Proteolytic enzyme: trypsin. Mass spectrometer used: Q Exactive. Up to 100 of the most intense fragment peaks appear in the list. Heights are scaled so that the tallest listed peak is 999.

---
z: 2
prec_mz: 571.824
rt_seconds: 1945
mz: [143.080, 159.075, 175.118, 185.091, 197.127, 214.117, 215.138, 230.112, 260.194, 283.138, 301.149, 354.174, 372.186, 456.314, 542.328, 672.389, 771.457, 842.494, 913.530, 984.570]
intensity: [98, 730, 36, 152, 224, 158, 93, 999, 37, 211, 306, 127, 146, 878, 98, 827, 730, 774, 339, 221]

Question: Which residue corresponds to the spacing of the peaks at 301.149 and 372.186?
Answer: Gap of 71.037 observed, consistent with residue mass 71.037 for alanine (A).

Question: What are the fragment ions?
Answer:
  260.194 y2 +LK
  456.314 y4 +PV
  672.389 y6 +TD
  771.457 y7 +V
  842.494 y8 +A
  913.530 y9 +A
  984.570 y10 +A
  159.075 b2 +SA
  230.112 b3 +A
  301.149 b4 +A
  372.186 b5 +A
  283.138 b4-H2O
  354.174 b5-H2O
  143.080 int(AA)
  197.127 int(PV)
  214.117 int(AAA)

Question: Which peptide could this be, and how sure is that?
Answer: SAAAAVTDPVLK, probability 99%

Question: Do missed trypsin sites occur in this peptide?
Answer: None.

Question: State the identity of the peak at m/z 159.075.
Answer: m/z 159.075: b2, the first 2 residues (SA), charge 1+.